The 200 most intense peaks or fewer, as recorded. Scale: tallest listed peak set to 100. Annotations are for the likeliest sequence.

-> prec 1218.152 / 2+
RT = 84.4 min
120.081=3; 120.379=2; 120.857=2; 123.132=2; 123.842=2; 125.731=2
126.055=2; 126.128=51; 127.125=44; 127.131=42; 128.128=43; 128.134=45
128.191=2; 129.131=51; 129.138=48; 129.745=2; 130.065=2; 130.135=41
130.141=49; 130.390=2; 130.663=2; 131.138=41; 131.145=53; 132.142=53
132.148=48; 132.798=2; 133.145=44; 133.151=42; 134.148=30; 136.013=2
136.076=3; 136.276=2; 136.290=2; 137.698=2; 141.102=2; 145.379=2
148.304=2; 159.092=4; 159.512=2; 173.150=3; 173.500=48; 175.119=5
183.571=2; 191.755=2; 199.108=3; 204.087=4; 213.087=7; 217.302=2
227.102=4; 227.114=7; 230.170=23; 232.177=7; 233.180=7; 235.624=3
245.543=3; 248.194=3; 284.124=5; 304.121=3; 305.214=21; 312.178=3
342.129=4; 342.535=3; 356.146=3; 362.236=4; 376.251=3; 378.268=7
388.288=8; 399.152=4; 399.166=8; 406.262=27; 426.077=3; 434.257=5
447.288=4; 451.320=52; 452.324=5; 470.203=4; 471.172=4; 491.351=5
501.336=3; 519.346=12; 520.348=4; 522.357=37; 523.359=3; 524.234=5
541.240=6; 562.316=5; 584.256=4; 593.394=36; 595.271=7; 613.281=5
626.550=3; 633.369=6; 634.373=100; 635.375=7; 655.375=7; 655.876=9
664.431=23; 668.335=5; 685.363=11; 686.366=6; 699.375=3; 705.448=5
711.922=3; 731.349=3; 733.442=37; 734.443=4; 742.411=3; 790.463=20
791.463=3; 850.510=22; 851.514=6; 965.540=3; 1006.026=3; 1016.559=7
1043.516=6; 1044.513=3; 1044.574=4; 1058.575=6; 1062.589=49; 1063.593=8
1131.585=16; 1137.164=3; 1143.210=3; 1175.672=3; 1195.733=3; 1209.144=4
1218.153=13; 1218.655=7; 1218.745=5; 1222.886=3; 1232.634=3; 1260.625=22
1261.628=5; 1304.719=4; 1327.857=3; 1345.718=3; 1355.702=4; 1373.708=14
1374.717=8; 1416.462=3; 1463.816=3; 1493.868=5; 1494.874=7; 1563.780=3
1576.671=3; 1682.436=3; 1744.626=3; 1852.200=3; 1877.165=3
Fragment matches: 451.32 = y1+ +K(tmtpro), 522.36 = y2+ +A, 593.39 = y3+ +A, 664.43 = y4+ +A, 850.51 = y5+ +W, 965.54 = y6+ +D, 1062.59 = y7+ +P, 1175.67 = y8+ +L, 1304.72 = y9+ +E, 406.26 = b1+ +(tmtpro)-T, 519.35 = b2+ +L, 634.37 = b3+ +D, 733.44 = b4+ +V, 790.46 = b5+ +G, 1016.56 = b7+ +PE, 1131.59 = b8+ +D, 1260.63 = b9+ +E, 1373.71 = b10+ +L, 1044.57 = y7-H2O+, 501.34 = b2-H2O+, 1355.70 = b10-H2O+, 378.27 = a1+, 491.35 = a2+, 705.45 = a4+, 1232.63 = a9+, 1345.72 = a10+, 1209.14 = precursor-H2O++, 1218.15 = precursor++, 199.11 = internal PE-CO, 213.09 = internal PD, 227.10 = internal PE, 284.12 = internal GPE, 342.13 = internal PED, 399.15 = internal GPED, 399.17 = internal PDW, 470.20 = internal PDWA, 471.17 = internal PEDE, 541.24 = internal PDWAA, 584.26 = internal PEDEL, 159.09 = imm. W, 305.21 = tag ion, 126.13 = reporter, 127.13 = reporter, 127.13 = reporter, 128.13 = reporter, 128.13 = reporter, 129.13 = reporter, 129.14 = reporter, 130.14 = reporter, 130.14 = reporter, 131.14 = reporter, 131.15 = reporter, 132.14 = reporter, 132.15 = reporter, 133.15 = reporter, 133.15 = reporter, 134.15 = reporter, 452.32 = y1+ isotope, 520.35 = b2+ isotope, 523.36 = y2+ isotope, 635.38 = b3+ isotope, 734.44 = b4+ isotope, 791.46 = b5+ isotope, 851.51 = y5+ isotope, 1063.59 = y7+ isotope, 1218.66 = precursor++ isotope, 1261.63 = b9+ isotope, 1374.72 = b10+ isotope
Putative IDs:
- (tmtpro)-TLDVGPEDELPDWAAAK(tmtpro)	99%
Share of listed intensity explained: 80% | From protein: Phosphorylase b kinase gamma catalytic chain, liver/testis isoform (Phkg2, P31325) | Protein positions: 2-18 | Taxon: Rattus norvegicus | Neutral mass: 2434.289 Da | Order taken from the database: P6-E7

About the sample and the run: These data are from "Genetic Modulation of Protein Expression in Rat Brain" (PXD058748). Species of origin: Rattus norvegicus. Sample details: material: whole brain. The sample was digested using trypsin. Recorded with HCD fragmentation (instrument: Orbitrap Fusion).